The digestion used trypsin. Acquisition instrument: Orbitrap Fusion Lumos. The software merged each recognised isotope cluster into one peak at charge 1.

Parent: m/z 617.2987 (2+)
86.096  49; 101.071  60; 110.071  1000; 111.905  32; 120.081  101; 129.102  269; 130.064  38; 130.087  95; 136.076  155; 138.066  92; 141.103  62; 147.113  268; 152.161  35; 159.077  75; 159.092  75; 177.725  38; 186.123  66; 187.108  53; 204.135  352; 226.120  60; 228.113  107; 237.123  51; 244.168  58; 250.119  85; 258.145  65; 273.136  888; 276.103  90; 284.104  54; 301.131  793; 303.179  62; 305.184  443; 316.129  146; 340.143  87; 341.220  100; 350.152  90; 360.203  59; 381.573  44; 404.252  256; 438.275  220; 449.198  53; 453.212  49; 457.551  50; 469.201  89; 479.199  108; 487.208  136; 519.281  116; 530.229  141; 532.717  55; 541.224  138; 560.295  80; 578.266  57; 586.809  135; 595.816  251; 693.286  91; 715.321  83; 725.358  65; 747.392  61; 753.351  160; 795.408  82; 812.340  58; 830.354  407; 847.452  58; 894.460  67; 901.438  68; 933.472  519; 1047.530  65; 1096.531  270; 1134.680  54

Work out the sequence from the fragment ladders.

The precursor, m/z 617.2987 with charge state 2+, has neutral mass 1232.583 Da.

y ions: C-terminus first, starting mass water plus a proton (19.018):
y1 147.113: +128.095 = K
y2 204.135: +57.022 = G
y3 305.184: +101.049 = T
y4 404.252: +99.068 = V
y5 519.281: +115.029 = D
y7 747.392: +228.111 = possibly D + L/I, or E + V, or M + P
y8 933.472: +186.080 = W
y9 1096.531: +163.059 = Y
Remaining mass between the last y ion and MH+: 137.06 = H

b series, reading in from the N-terminus, initial value a proton (1.007):
b2 301.131: +300.124 = possibly H + Y, or N + W
b3 487.208: +186.077 = W
b5 715.321: +228.113 = possibly D + L/I, or E + V, or M + P
b6 830.354: +115.033 = D

Reading, N- to C-terminus: HYW[228.113]DVTGK (unresolved stretches are given as masses).

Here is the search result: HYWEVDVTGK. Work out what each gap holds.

The gap of 228.113 is EV, calculated 228.111.
Calculated mass 1232.583 Da; observed 1232.583 Da.

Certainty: 99%
Peak labels: y1 147.113, y2 204.135, y3 305.184, y4 404.252, y5 519.281, y7 747.392, y8 933.472, y9 1096.531, b2 301.131, b3 487.208, b5 715.321, b6 830.354, y1-18 129.102, y1-17 130.087, y2-18 186.123, y2-17 187.108, b3-18 469.201, b6-18 812.340, a2 273.136, int(TG) 159.077, int(VTG) 258.145, int(WE) 316.129, int(YW) 350.152, int(WEVD) 530.229, int(YWEV) 578.266, imm H 110.071, imm Y 136.076, imm W 159.092